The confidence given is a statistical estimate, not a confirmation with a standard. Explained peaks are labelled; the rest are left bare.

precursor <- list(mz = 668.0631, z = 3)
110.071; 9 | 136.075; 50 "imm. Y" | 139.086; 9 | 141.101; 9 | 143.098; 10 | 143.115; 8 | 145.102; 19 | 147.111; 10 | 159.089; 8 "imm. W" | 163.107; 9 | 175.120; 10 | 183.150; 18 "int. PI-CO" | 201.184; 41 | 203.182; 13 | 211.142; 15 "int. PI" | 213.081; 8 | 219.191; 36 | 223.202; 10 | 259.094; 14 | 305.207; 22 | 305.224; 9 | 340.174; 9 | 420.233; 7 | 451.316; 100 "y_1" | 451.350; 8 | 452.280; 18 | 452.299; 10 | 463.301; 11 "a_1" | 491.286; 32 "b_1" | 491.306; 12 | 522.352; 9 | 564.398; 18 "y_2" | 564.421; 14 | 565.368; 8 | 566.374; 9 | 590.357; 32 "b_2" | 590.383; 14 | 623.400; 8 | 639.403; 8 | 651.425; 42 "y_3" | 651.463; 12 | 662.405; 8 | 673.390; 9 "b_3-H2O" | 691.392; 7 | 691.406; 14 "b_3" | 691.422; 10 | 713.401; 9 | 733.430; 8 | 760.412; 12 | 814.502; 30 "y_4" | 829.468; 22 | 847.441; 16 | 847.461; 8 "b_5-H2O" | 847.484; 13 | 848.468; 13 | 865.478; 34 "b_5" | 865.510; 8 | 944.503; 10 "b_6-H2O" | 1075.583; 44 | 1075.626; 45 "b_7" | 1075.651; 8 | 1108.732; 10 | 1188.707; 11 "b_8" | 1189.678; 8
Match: (+304.21)-WVTSSPIIYSLK(+304.21) - 99%
Formula: C81[13C]14H152N20[15N]2O24
Calculated monoisotopic mass: 2001.1760 Da
Precursor error: -4.3 ppm
Intensity explained: 45%
Bond coverage: 9 of 11
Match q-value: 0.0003
Residues the ladder does not order: P6-I7

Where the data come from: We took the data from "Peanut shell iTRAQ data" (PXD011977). The sample derives from Arachis hypogaea. Recorded for this sample: run type: fraction series; material: shell; extract: high-pH reversed-phase peptide fraction; itraq channels: mixed treatment conditions. Proteolysis: trypsin. Source instrument: TripleTOF 5600.